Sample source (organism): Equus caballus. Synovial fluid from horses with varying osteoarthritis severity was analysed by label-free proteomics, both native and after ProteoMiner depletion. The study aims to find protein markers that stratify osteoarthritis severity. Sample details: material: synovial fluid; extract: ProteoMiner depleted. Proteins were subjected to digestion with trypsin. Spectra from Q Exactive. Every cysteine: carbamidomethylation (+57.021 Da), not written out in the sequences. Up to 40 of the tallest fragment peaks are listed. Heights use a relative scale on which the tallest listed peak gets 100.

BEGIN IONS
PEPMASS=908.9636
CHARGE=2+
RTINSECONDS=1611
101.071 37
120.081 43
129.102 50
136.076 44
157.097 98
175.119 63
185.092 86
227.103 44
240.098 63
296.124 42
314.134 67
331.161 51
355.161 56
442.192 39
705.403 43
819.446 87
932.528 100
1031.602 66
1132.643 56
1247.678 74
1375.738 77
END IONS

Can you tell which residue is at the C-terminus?
Arginine, symbol R.

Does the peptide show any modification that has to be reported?
The answer is no.

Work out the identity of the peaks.
175.119 [y1 +R] | 705.403 [y6] | 819.446 [y7 +N] | 932.528 [y8 +L] | 1031.602 [y9 +V] | 1132.643 [y10 +T] | 1247.678 [y11 +D] | 1375.738 [y12 +Q] | 185.092 [b2 +SP] | 314.134 [b3 +E] | 442.192 [b4 +Q] | 296.124 [b3-H2O] | 157.097 [a2] | 227.103 [int PE] | 355.161 [int PEQ] | 101.071 [imm. Q] | 120.081 [imm. F]

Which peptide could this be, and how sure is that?
SPEQQDTVLNGNFIVR
ID confidence: 99%

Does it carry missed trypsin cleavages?
No missed sites.

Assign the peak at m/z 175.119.
m/z 175.119 is assigned as y1, that is, the last residue (R), charge 1+.

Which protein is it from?
Inter-alpha-trypsin inhibitor heavy chain 4 (ITIH4, A0A3Q2H3F6), residues 301 to 316.